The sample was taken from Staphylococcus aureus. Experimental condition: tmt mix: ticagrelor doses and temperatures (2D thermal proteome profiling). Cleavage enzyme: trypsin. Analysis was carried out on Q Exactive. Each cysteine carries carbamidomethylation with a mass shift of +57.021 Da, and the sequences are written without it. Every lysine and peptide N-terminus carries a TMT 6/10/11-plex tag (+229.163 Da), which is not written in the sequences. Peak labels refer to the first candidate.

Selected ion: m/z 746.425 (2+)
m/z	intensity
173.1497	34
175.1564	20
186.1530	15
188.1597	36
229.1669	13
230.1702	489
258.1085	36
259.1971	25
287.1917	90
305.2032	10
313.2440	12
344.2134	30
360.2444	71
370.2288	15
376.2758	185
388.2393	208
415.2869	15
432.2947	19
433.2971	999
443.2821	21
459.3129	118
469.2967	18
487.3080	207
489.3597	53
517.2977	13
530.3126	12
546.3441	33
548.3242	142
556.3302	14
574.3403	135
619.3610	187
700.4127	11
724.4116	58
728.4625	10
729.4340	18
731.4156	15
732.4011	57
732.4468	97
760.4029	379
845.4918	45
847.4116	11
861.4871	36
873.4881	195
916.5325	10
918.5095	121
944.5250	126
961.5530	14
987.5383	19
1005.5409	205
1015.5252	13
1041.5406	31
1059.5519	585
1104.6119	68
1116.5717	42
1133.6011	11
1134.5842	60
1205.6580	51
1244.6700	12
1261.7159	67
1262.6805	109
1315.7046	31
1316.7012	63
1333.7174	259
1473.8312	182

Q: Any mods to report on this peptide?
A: No, none to report.

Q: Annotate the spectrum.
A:
y1: 376.28
y2: 433.30
y3: 548.32
y4: 619.36
y5: 732.45
y6: 861.49
y7: 918.51
y8: 1005.54
y9: 1104.61
y10: 1205.66
b1: 287.19
b2: 388.24
b3: 487.31
b4: 574.34
b6: 760.40
b7: 873.49
b8: 944.53
b9: 1059.55
b10: 1116.57
y2-H2O: 415.29
y3-H2O: 530.31
y8-H2O: 987.54
b2-H2O: 370.23
b3-H2O: 469.30
b4-H2O: 556.33
b9-H2O: 1041.54
a1: 259.20
a2: 360.24
a3: 459.31
a4: 546.34
a7: 845.49
a8: 916.53
whole tag: 230.17

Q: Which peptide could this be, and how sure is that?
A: GTVSGEIADGK
Confidence: 99%

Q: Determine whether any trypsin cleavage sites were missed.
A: There are none.

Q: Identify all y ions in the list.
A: y1, y2, y3, y4, y5, y6, y7, y8, y9 and y10.